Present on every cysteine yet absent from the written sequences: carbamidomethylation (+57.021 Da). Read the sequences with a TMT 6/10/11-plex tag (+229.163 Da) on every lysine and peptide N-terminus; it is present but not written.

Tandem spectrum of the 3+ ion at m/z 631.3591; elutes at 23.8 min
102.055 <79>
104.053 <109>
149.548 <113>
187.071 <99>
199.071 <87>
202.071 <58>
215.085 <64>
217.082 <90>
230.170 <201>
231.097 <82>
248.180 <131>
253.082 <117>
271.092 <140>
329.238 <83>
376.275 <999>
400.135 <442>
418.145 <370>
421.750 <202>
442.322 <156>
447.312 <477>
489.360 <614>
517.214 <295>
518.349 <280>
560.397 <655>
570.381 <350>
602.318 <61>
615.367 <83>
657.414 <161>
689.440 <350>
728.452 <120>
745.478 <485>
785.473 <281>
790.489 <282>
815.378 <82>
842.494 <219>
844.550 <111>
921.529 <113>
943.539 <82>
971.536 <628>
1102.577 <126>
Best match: VLQSQGEMTEAIK (prob. 99%)
PTMs: only the fixed ones; Chemical formula: C76[13C]8H144N18[15N]2O26S; Monoisotopic mass: 1891.0490 Da; Precursor mass error: +3.4 ppm; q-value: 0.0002; From protein: Tetratricopeptide repeat protein 29 (TTC29, Q8NA56); Taxon: Homo sapiens; Observed mass: 1891.055 Da; Order not fixed by the main ion series: none
Peak annotations:
mz,ion
376.275,y1
560.397,y3
971.536,b7
489.360,y2
570.381,b3
689.440,y4
790.489,y5
785.473,b5
842.494,b6
230.170,cleaved tag
657.414,b4
442.322,b2
1102.577,b8
921.529,y6
104.053,imm M
187.071,internal-GE
329.238,b1
231.097,internal-TE
943.539,a7
102.055,imm E

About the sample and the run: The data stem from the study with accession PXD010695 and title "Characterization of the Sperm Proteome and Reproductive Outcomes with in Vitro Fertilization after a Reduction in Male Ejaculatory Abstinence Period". The sample comes from Homo sapiens. Proteins were digested with trypsin. Instrument = Orbitrap Fusion; fragmentation = HCD.